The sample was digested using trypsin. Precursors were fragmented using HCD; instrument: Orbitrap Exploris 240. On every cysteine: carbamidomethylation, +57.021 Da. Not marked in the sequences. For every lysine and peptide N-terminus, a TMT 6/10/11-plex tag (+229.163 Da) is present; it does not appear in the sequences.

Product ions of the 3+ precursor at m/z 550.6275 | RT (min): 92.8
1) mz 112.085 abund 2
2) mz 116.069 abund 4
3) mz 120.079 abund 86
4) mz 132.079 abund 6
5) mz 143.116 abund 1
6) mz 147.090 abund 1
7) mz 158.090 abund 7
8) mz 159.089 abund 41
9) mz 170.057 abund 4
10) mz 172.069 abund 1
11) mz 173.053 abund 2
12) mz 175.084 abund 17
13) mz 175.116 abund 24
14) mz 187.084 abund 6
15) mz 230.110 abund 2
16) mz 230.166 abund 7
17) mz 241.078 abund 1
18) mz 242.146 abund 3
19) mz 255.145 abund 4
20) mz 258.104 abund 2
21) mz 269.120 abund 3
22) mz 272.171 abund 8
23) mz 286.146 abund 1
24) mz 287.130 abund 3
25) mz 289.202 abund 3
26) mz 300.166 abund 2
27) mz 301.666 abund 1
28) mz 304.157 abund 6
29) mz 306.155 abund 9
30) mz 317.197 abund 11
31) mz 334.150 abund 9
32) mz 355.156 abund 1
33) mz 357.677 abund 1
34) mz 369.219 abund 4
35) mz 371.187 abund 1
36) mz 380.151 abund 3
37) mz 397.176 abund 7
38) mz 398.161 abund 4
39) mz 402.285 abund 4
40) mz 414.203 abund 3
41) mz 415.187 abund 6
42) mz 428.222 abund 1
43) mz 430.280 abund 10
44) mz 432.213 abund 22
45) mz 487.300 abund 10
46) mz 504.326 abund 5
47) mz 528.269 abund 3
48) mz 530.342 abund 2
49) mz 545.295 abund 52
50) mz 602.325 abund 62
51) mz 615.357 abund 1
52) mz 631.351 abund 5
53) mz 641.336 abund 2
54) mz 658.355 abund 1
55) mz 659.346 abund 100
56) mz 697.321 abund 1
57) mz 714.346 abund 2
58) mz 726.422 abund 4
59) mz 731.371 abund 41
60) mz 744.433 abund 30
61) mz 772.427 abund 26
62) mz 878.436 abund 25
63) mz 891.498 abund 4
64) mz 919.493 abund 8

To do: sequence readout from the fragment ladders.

The neutral mass of the precursor (m/z 550.6275, 3+) is 1648.861 Da.

From the C-terminus, the y series, with water plus one proton (19.018) as its origin:
y1 175.116: +156.098 = R
y2 304.157: +129.041 = E
y3 432.213: +128.056 = Q
y4 545.295: +113.082 = L/I
y5 731.371: +186.076 = W
y6 878.436: +147.065 = F
Gap between the last y ion and the whole peptide (MH+): 771.43 = residues left unassigned

b-ion ladder, read starting at the N-terminus, from a single proton (1.007):
b1 317.197: +316.190 = S with the terminal +229.16
b2 430.280: +113.083 = L/I
b3 487.300: +57.020 = G
b4 602.325: +115.025 = D
b5 659.346: +57.021 = G
b6 772.427: +113.081 = L/I
b7 919.493: +147.066 = F

Match = SLGDGIFWIQER, mass (calc.) = 1648.878 Da. The masses do not tell L from I, so that choice is not read from the ladders.

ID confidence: 0.99
Peaks accounted for:
mz,ion
659.346,b5
120.079,imm. F
602.325,b4
545.295,y4
159.089,imm. W
731.371,y5
744.433,a6
772.427,b6
878.436,y6
175.116,y1
432.213,y3
317.197,b1
430.280,b2
487.300,b3
306.155,int. FW-CO
334.150,int. FW
272.171,int. WI-CO
919.493,b7
230.166,intact tag
158.090,y1-NH3
415.187,y3-NH3
304.157,y2
631.351,a5
891.498,a7
402.285,a2
242.146,int. IQ
287.130,y2-NH3
528.269,y4-NH3
414.203,y3-H2O
289.202,a1
258.104,int. QE
714.346,y5-NH3
112.085,imm. R-NH3
173.053,int. GD
230.110,int. QE-CO
641.336,b5-H2O
300.166,int. WI
286.146,y2-H2O
371.187,int. IQE
428.222,int. WIQ
357.677,y5-NH3²⁺